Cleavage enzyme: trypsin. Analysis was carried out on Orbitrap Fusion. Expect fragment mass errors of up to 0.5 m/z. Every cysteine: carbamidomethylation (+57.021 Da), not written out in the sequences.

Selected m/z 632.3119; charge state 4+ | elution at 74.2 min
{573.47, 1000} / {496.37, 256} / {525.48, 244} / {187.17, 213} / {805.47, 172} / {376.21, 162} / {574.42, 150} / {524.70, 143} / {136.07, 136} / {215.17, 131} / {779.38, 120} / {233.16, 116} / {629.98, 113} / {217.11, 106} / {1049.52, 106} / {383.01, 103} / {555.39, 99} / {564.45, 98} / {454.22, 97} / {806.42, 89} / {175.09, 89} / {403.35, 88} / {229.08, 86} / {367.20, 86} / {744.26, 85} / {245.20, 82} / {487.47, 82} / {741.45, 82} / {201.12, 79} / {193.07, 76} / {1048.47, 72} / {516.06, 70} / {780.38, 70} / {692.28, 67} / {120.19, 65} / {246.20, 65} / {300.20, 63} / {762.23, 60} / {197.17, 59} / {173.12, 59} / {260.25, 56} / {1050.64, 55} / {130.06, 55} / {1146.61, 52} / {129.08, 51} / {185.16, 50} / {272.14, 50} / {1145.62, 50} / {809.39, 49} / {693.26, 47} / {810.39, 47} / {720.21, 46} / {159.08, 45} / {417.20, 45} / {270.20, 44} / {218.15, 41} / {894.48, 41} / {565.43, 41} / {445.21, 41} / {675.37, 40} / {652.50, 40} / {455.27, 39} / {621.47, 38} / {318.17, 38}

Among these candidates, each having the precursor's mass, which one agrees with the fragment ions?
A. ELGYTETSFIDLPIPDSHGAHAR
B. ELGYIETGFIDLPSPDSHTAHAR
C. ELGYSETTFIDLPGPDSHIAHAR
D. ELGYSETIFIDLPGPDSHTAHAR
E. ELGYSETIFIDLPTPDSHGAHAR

D

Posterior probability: 0.99
Peak labels:
175.09	y1+
454.22	y4+
555.39	y5+
692.28	y6+
779.38	y7+
894.48	y8+
1048.47	y10+
524.70	y10++
1145.62	y11+
573.47	y11++
629.98	y12++
744.26	y14++
300.20	b3+
229.08	y2-NH3+
675.37	y6-NH3+
564.45	y11-H2O++
445.21	b4-H2O+
215.17	a2+
272.14	a3+
496.37	y9++ or y14+++
120.19	imm. F
136.07	imm. Y
455.27	y4+ iso1